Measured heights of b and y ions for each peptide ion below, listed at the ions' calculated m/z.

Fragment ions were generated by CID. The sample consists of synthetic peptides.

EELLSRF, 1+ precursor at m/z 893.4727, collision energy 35
259.09 <1.0> b2
322.19 <1.0> y2
372.18 <5.0> b3
409.22 <3.0> y3
485.26 <2.0> b4
522.30 <5.0> y4
572.29 <3.0> b5
635.39 <100.0> y5
728.39 <53.0> b6
764.43 <56.0> y6

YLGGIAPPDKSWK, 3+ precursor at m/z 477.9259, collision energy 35
277.15 <17.0> b2
420.22 <1.0> y3
429.23 <5.0> y7²⁺
464.75 <7.0> y8²⁺
504.28 <2.0> b5
521.29 <2.0> y9²⁺
549.80 <2.0> y10²⁺
550.29 <2.0> b11²⁺
578.31 <100.0> y11²⁺
634.85 <10.0> y12²⁺
857.45 <1.0> y7

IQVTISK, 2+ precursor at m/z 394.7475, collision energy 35
147.11 <1.0> y1
224.64 <13.0> y4²⁺
234.14 <2.0> y2
242.15 <40.0> b2
338.21 <5.0> y6²⁺
341.22 <6.0> b3
347.23 <1.0> y3
448.28 <13.0> y4
547.34 <100.0> y5
675.40 <15.0> y6

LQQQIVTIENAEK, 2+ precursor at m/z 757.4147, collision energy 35
242.15 <8.0> b2
276.16 <2.0> y2
347.19 <3.0> y3
352.18 <1.0> y6²⁺
370.21 <9.0> b3
452.24 <6.0> y8²⁺
461.24 <14.0> y4
498.27 <12.0> b4
590.28 <48.0> y5
611.35 <33.0> b5
636.84 <13.0> y11²⁺
700.87 <5.0> y12²⁺
703.36 <22.0> y6
710.42 <26.0> b6
804.41 <80.0> y7
811.47 <7.0> b7
903.48 <100.0> y8
924.55 <16.0> b8
1016.56 <33.0> y9
1053.59 <5.0> b9
1144.62 <25.0> y10
1167.64 <2.0> b10
1238.67 <4.0> b11
1272.68 <37.0> y11
1367.72 <4.0> b12

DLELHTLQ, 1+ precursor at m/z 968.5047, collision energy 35
358.16 <1.2> b3
471.24 <2.4> b4
498.27 <18.3> y4
608.30 <37.8> b5
611.35 <14.6> y5
709.35 <75.6> b6
740.39 <6.1> y6
822.44 <100.0> b7
853.48 <24.4> y7

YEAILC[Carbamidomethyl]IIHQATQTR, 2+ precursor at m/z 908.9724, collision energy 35
276.17 <3.0> y2
293.11 <9.0> b2
364.15 <17.0> b3
404.23 <4.0> y3
477.23 <11.0> b4
477.76 <5.0> y8²⁺
505.27 <14.0> y4
534.30 <1.0> y9²⁺
576.31 <33.0> y5
590.32 <5.0> b5
614.32 <9.0> y10²⁺
621.32 <2.0> b10²⁺
670.86 <28.0> y11²⁺
704.37 <46.0> y6
707.36 <2.0> b12²⁺
727.40 <16.0> y12²⁺
750.35 <13.0> b6
762.92 <47.0> y13²⁺
821.92 <2.0> b14²⁺
827.44 <7.0> y14²⁺
841.43 <100.0> y7
863.43 <20.0> b7
954.51 <62.0> y8
976.52 <7.0> b8
1067.60 <30.0> y9
1113.58 <22.0> b9
1227.63 <61.0> y10
1241.63 <25.0> b10
1312.67 <15.0> b11
1340.71 <36.0> y11
1413.72 <6.0> b12
1453.79 <2.0> y12
1524.83 <5.0> y13
1541.78 <4.0> b13
1642.83 <3.0> b14

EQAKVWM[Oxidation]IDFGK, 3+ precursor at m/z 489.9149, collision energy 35
204.13 <1.0> y2
229.12 <1.0> b4²⁺
258.11 <2.0> b2
290.16 <4.0> y5²⁺
351.20 <9.0> y3
363.68 <16.0> y6²⁺
456.72 <31.0> y7²⁺
457.24 <14.0> b4
466.23 <17.0> y4
506.25 <83.0> y8²⁺
559.27 <3.0> b9²⁺
570.30 <100.0> y9²⁺
579.31 <38.0> y5
605.82 <85.0> y10²⁺
632.81 <1.0> b10²⁺
661.32 <2.0> b11²⁺
669.85 <2.0> y11²⁺
726.35 <18.0> y6
742.39 <4.0> b6

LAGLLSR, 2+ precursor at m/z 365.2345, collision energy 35
175.12 <2.0> y1
185.13 <33.0> b2
242.15 <6.0> b3
262.15 <10.0> y2
308.69 <1.0> y6²⁺
355.23 <19.0> b4
375.24 <33.0> y3
468.32 <6.0> b5
488.32 <4.0> y4
545.34 <100.0> y5
616.38 <12.0> y6

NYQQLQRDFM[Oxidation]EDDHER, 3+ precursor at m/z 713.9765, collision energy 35
278.11 <6.2> b2
304.16 <2.1> y2
400.66 <2.1> y6²⁺
406.17 <9.3> b3
441.22 <14.4> y3
466.24 <2.1> b7²⁺
474.18 <4.1> y7²⁺
523.75 <4.1> b8²⁺
534.23 <6.2> b4
547.71 <18.6> y8²⁺
556.25 <10.3> y4
597.29 <5.2> b9²⁺
605.23 <5.2> y9²⁺
647.31 <8.2> b5
671.27 <21.7> y5
683.28 <38.1> y10²⁺
735.33 <2.1> b11²⁺
747.31 <32.0> y11²⁺
775.37 <5.2> b6
792.84 <4.1> b12²⁺
800.32 <14.4> y6
803.85 <47.4> y12²⁺
850.35 <7.2> b13²⁺
867.88 <73.2> y13²⁺
918.88 <5.2> b14²⁺
931.91 <100.0> y14²⁺
947.35 <10.3> y7
983.41 <13.4> b15²⁺
1013.44 <5.2> y15²⁺
1046.50 <11.3> b8
1094.42 <4.1> y8
1193.57 <4.1> b9
1209.45 <3.1> y9

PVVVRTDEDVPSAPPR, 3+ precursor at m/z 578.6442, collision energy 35
185.12 <2.0> y3²⁺
197.13 <4.0> b2
296.20 <2.0> b3
312.68 <100.0> y6²⁺
362.21 <2.0> y7²⁺
369.22 <13.0> y3
384.22 <2.0> b7²⁺
440.26 <12.0> y4
448.75 <3.0> b8²⁺
506.26 <48.0> b9²⁺
527.29 <23.0> y5
541.76 <9.0> y10²⁺
551.37 <1.0> b5
555.79 <39.0> b10²⁺
604.32 <5.0> b11²⁺
624.35 <88.0> y6
647.84 <2.0> b12²⁺
670.33 <3.0> y12²⁺
683.35 <4.0> b13²⁺
719.87 <9.0> y13²⁺
723.41 <4.0> y7
769.40 <54.0> y14²⁺
818.94 <5.0> y15²⁺
896.48 <1.0> b8
1011.51 <17.0> b9
1110.58 <46.0> b10

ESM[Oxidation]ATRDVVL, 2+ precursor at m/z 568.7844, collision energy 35
231.17 <16.0> y2
364.12 <1.0> b3
435.15 <1.0> b4
445.27 <21.0> y4
453.70 <28.0> b8²⁺
460.75 <2.0> y8²⁺
503.24 <100.0> b9²⁺
504.26 <2.0> y9²⁺
536.20 <6.0> b5
601.37 <3.0> y5
692.30 <1.0> b6
702.41 <2.0> y6
773.45 <3.0> y7
807.33 <1.0> b7
906.40 <35.0> b8
1005.47 <8.0> b9

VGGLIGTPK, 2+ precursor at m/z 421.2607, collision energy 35
147.11 <5.2> y1
157.10 <18.6> b2
214.12 <12.4> b3
244.17 <20.6> y2
327.20 <42.3> b4
343.22 <3.1> y7²⁺
345.21 <13.4> y3
371.73 <5.2> y8²⁺
402.23 <72.2> y4
440.29 <40.2> b5
497.31 <13.4> b6
515.32 <100.0> y5
598.36 <9.3> b7
628.40 <7.2> y6
685.42 <53.6> y7
695.41 <8.2> b8
742.45 <52.6> y8

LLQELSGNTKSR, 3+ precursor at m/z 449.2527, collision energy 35
227.18 <11.0> b2
331.68 <3.0> y6²⁺
355.23 <4.0> b3
375.20 <7.0> y7²⁺
431.74 <7.0> y8²⁺
484.28 <1.0> b4
496.26 <20.0> y9²⁺
560.29 <100.0> y10²⁺
597.36 <1.0> b5
616.83 <10.0> y11²⁺

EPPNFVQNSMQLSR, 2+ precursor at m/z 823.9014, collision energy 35
262.15 <10.0> y2
375.24 <20.0> y3
503.29 <20.0> y4
634.33 <20.0> y5
710.85 <50.0> y12²⁺
721.37 <20.0> y6
835.41 <60.0> y7
963.47 <100.0> y8
1062.54 <70.0> y9